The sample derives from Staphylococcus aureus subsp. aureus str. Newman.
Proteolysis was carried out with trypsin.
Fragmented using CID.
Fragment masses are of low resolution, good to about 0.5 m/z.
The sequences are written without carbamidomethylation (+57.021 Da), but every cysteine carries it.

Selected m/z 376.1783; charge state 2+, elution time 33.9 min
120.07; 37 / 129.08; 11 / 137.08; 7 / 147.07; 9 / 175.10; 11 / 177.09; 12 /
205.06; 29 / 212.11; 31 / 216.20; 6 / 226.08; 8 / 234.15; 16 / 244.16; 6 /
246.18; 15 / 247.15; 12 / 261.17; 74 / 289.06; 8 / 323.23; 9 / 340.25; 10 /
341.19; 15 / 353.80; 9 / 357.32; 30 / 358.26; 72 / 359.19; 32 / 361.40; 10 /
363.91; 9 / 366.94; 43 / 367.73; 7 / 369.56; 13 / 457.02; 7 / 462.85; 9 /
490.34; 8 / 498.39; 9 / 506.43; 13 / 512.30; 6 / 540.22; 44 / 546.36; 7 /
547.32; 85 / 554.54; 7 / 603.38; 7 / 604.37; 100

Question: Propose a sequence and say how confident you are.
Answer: FGGYDGK[+8.0142]
Certainty: 95%

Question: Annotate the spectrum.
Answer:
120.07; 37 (none) / 129.08; 11 (none) / 137.08; 7 (y1-18) / 147.07; 9 (none) / 175.10; 11 (none) / 177.09; 12 (a2) /
205.06; 29 (b2) / 212.11; 31 (y2) / 216.20; 6 (none) / 226.08; 8 (none) / 234.15; 16 (a3) / 244.16; 6 (b3-18) /
246.18; 15 (none) / 247.15; 12 (none) / 261.17; 74 (none) / 289.06; 8 (none) / 323.23; 9 (none) / 340.25; 10 (none) /
341.19; 15 (none) / 353.80; 9 (none) / 357.32; 30 (none) / 358.26; 72 (none) / 359.19; 32 (none) / 361.40; 10 (none) /
363.91; 9 (none) / 366.94; 43 (p-18^2) / 367.73; 7 (none) / 369.56; 13 (none) / 457.02; 7 (none) / 462.85; 9 (none) /
490.34; 8 (y4) / 498.39; 9 (none) / 506.43; 13 (none) / 512.30; 6 (a5) / 540.22; 44 (b5) / 546.36; 7 (none) /
547.32; 85 (y5) / 554.54; 7 (none) / 603.38; 7 (none) / 604.37; 100 (y6)

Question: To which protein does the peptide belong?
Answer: N5-carboxyaminoimidazole ribonucleotide synthase (purK, Q99V32), residues 151 to 157.

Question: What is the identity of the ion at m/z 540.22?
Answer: It is b5 at m/z 540.22: the first 5 residues (FGGYD), charge 1+.

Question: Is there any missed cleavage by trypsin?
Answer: Missed sites: 0.